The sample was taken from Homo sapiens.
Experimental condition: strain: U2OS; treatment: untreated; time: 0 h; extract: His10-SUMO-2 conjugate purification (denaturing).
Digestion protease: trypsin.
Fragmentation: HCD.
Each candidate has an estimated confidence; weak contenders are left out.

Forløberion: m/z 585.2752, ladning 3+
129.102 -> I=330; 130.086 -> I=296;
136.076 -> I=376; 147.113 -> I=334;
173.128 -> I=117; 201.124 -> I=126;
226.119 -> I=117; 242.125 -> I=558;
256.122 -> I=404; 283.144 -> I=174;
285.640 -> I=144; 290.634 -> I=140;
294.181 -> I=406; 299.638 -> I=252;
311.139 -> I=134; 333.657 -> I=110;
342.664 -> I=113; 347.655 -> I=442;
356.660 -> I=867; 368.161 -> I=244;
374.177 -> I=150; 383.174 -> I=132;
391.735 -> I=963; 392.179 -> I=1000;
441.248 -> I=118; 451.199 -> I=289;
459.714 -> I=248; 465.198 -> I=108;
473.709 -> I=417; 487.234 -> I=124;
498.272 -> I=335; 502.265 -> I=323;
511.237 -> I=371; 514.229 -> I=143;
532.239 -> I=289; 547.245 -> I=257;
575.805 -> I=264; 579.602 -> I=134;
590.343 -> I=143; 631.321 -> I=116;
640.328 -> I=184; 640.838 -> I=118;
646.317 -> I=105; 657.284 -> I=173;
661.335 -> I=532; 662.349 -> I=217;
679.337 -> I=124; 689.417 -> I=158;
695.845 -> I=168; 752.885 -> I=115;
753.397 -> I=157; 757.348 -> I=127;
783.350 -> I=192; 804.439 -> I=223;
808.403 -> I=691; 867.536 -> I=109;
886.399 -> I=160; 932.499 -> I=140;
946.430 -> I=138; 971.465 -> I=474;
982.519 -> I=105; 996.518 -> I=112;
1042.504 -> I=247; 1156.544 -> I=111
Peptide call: (carb)-RSSHSNAYFYGFFK
Confidence: 99%
Runners-up: none
PTMs: carbamylation on the N-terminus
Calculated monoisotopic mass: 1752.8009 Da
Mass error: +1.7 ppm
Bonds covered: 11 of 13
Taxon: Homo sapiens
Precursor neutral mass: 1752.804 Da
Residues whose order the peaks leave open: R1-S3
Explained peaks:
129.102 -> I=330 "y1-H2O"; 130.086 -> I=296 "y1-NH3";
136.076 -> I=376 "Y immonium"; 147.113 -> I=334 "y1";
173.128 -> I=117 "none"; 201.124 -> I=126 "none";
226.119 -> I=117 "none"; 242.125 -> I=558 "none";
256.122 -> I=404 "b4(2+)"; 283.144 -> I=174 "int. YF-CO";
285.640 -> I=144 "none"; 290.634 -> I=140 "b5-H2O(2+)";
294.181 -> I=406 "y2"; 299.638 -> I=252 "b5(2+)";
311.139 -> I=134 "int. YF"; 333.657 -> I=110 "none";
342.664 -> I=113 "none"; 347.655 -> I=442 "b6-H2O(2+)";
356.660 -> I=867 "b6(2+)"; 368.161 -> I=244 "int. FYG";
374.177 -> I=150 "b3"; 383.174 -> I=132 "b7-H2O(2+)";
391.735 -> I=963 "none"; 392.179 -> I=1000 "b7(2+)";
441.248 -> I=118 "y3"; 451.199 -> I=289 "none";
459.714 -> I=248 "none"; 465.198 -> I=108 "b8-NH3(2+)";
473.709 -> I=417 "b8(2+)"; 487.234 -> I=124 "none";
498.272 -> I=335 "y4"; 502.265 -> I=323 "none";
511.237 -> I=371 "b4"; 514.229 -> I=143 "none";
532.239 -> I=289 "none"; 547.245 -> I=257 "b9(2+)";
575.805 -> I=264 "none"; 579.602 -> I=134 "p-NH3(3+)";
590.343 -> I=143 "none"; 631.321 -> I=116 "none";
640.328 -> I=184 "none"; 640.838 -> I=118 "none";
646.317 -> I=105 "none"; 657.284 -> I=173 "b11(2+)";
661.335 -> I=532 "y5"; 662.349 -> I=217 "none";
679.337 -> I=124 "none"; 689.417 -> I=158 "none";
695.845 -> I=168 "none"; 752.885 -> I=115 "none";
753.397 -> I=157 "none"; 757.348 -> I=127 "none";
783.350 -> I=192 "b7"; 804.439 -> I=223 "none";
808.403 -> I=691 "y6"; 867.536 -> I=109 "none";
886.399 -> I=160 "none"; 932.499 -> I=140 "none";
946.430 -> I=138 "none"; 971.465 -> I=474 "y7";
982.519 -> I=105 "none"; 996.518 -> I=112 "none";
1042.504 -> I=247 "y8"; 1156.544 -> I=111 "y9"